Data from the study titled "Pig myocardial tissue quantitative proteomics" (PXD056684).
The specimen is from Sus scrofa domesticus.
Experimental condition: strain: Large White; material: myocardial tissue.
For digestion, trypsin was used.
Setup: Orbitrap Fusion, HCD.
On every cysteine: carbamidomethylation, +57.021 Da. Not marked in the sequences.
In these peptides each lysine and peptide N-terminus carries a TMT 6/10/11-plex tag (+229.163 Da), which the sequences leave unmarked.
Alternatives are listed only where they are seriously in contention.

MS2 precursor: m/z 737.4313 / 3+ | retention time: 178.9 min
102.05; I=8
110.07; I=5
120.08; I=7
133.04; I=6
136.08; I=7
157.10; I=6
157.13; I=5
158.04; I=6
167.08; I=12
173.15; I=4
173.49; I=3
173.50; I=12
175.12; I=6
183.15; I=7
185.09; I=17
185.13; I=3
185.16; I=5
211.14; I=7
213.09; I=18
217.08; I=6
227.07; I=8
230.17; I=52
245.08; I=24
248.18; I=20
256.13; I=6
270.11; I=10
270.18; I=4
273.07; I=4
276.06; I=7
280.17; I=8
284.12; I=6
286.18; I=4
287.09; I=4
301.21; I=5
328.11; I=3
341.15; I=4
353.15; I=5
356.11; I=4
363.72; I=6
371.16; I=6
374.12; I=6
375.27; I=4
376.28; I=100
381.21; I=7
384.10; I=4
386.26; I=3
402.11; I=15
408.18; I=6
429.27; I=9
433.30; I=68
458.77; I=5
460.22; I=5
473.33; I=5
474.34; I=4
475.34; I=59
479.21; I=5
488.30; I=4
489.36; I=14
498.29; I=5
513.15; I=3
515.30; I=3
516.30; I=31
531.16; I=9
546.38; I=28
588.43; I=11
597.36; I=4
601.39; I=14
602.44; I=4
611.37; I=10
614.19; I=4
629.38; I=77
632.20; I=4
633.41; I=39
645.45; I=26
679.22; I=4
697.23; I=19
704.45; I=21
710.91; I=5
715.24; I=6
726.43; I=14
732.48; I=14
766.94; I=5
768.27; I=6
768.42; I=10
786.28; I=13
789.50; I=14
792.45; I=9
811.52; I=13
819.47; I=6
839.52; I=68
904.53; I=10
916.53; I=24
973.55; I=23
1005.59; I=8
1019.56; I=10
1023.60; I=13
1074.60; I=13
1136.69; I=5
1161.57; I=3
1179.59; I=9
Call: AQSLPLPSITGPDASLGK
Probability correct: 0.99
Other candidates: none
PTMs: only the fixed ones; Chemical formula: C93[13C]8H170N22[15N]2O30; Precursor error: -0.1 ppm; Matched intensity: 59%; Bond coverage: 16 of 17; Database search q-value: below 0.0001; Observed mass: 2209.272 Da
What each peak is: int PS-CO at 157.10, int PS-H2O at 167.08, int LP-CO at 183.15, int PS at 185.09, int LP at 211.14, int PD at 213.09, whole tag at 230.17, int TGP at 256.13, int GPD at 270.11, int PDA at 284.12, b1 at 301.21, int GPDA at 341.15, int TGPD at 371.16, y1 at 376.28, b2 at 429.27, y2 at 433.30, y7^2+ at 458.77, a3 at 488.30, b3-H2O at 498.29, b3 at 516.30, y3 at 546.38, a4 at 601.39, b4-H2O at 611.37, b4 at 629.38, y4 at 633.41, y5 at 704.45, b5 at 726.43, a6 at 811.52, y6 at 819.47, b6 at 839.52, y7 at 916.53, y8 at 973.55, b8-H2O at 1005.59, b8 at 1023.60, y9 at 1074.60, b9 at 1136.69